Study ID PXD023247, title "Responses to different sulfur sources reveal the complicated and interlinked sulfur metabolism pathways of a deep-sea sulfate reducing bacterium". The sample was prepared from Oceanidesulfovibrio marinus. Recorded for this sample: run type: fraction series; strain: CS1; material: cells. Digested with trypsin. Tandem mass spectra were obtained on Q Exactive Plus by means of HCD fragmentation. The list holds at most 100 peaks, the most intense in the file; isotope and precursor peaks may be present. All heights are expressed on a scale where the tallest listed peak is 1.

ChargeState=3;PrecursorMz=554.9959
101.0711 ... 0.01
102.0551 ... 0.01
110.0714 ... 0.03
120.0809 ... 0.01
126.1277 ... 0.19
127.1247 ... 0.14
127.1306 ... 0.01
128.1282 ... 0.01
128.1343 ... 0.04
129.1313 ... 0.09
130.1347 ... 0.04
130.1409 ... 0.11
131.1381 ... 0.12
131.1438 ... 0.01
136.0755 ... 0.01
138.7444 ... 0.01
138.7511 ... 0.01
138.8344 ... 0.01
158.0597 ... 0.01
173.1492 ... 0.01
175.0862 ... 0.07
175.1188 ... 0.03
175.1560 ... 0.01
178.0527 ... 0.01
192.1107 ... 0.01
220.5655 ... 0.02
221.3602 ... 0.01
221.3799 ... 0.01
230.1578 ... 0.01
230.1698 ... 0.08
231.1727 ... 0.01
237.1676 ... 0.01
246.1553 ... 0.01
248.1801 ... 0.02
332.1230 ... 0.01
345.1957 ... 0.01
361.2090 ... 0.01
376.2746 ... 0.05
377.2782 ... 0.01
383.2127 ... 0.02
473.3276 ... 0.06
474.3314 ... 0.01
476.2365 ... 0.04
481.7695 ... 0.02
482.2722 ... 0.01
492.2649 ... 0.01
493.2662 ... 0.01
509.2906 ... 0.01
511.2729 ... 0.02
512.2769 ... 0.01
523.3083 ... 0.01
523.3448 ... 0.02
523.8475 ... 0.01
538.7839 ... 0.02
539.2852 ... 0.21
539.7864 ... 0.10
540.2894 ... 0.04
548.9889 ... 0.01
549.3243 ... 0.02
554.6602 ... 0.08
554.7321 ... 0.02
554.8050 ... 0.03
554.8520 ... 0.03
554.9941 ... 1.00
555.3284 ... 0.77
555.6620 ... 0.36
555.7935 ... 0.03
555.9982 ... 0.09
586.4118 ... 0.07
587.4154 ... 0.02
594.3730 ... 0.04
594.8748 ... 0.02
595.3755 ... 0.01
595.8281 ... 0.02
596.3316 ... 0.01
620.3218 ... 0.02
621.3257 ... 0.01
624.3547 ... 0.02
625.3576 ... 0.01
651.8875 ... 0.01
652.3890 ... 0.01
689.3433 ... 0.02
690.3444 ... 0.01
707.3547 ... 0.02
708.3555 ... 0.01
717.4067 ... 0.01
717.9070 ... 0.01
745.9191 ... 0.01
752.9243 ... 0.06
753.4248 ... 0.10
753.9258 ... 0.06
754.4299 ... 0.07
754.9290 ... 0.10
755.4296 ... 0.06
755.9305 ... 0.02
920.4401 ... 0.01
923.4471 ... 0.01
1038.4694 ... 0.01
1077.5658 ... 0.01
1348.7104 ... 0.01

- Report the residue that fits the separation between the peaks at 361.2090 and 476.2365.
  A difference of 115.0275 is observed; it matches aspartate (D), residue mass 115.0269.

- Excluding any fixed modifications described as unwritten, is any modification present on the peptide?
  Yes, the peptide carries a TMT 6/10/11-plex tag on the N-terminus, a TMT 6/10/11-plex tag on K3 and a TMT 6/10/11-plex tag on K8.

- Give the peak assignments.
  102.0551 E immonium; 126.1277 reporter; 127.1247 reporter; 127.1306 reporter; 128.1282 reporter; 128.1343 reporter; 129.1313 reporter; 130.1347 reporter; 130.1409 reporter; 131.1381 reporter; 131.1438 reporter; 230.1698 tag ion; 231.1727 tag ion isotope; 237.1676 y2++; 361.2090 b1; 376.2746 y1; 377.2782 y1 isotope; 473.3276 y2; 474.3314 y2 isotope; 476.2365 b2; 481.7695 b4++; 482.2722 b4++ isotope; 539.2852 b5++; 539.7864 b5++ isotope; 540.2894 b5++ 2nd isotope; 548.9889 precursor-H2O+++; 549.3243 precursor-NH3+++; 554.9941 precursor+++; 555.3284 precursor+++ isotope; 555.6620 precursor+++ 2nd isotope; 555.9982 precursor+++ 3rd isotope; 586.4118 y3; 587.4154 y3 isotope; 594.3730 y6++; 594.8748 y6++ isotope; 595.3755 y6++ 2nd isotope; 595.8281 b6++; 596.3316 b6++ isotope; 651.8875 y7++; 652.3890 y7++ isotope; 1077.5658 b5

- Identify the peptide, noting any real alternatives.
  [+229.1629]-MDK[+229.1629]EDLPK[+229.1629] (confident)

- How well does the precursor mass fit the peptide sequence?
  Theoretical m/z = 554.9950, thus error = +1.7 ppm.

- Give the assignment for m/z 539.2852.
  m/z 539.2852 corresponds to b5++, i.e. the first 5 residues (MDKED), charge 2+.

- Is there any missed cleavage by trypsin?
  1 left uncut: after K3.